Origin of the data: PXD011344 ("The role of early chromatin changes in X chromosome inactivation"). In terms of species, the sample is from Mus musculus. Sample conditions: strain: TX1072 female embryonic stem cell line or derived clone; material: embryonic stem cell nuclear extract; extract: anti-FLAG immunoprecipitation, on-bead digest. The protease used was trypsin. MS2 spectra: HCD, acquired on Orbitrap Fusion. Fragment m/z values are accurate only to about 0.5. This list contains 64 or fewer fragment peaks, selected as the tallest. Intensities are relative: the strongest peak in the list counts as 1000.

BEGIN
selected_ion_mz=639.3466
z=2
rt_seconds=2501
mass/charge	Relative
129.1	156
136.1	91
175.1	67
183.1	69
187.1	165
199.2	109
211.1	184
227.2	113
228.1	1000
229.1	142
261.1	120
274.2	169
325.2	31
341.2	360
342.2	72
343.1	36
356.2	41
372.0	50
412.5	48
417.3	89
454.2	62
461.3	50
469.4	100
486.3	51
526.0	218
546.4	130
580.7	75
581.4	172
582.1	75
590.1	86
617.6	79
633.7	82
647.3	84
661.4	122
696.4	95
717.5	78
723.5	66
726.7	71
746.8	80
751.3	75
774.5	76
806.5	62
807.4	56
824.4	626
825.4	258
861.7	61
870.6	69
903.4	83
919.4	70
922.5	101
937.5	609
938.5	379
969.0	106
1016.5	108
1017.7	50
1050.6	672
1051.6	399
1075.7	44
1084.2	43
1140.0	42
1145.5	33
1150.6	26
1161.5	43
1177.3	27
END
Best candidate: VQIIYDENRK, 99%
Error: +0.9 ppm; Share of listed intensity explained: 63%; Bonds covered: 7 of 9; Measured neutral mass: 1276.679 Da; Cleavage: one end was not made by the enzyme; Order taken from the database: N8-K10
Assigned peaks:
ion	m/z
b2	228.1
y8	1050.6
y6	824.4
y7	937.5
y8+i	1051.6
y7+i	938.5
b3	341.2
y6+i	825.4
y8^2	526.0
b2-NH3	211.1
y1-H2O	129.1
y4	546.4
y5	661.4
y7^2	469.4
immonium Y	136.1
y3	417.3
y9^2	590.1
y7-H2O	919.4
b4	454.2
y6-H2O	806.5
y9-NH3	1161.5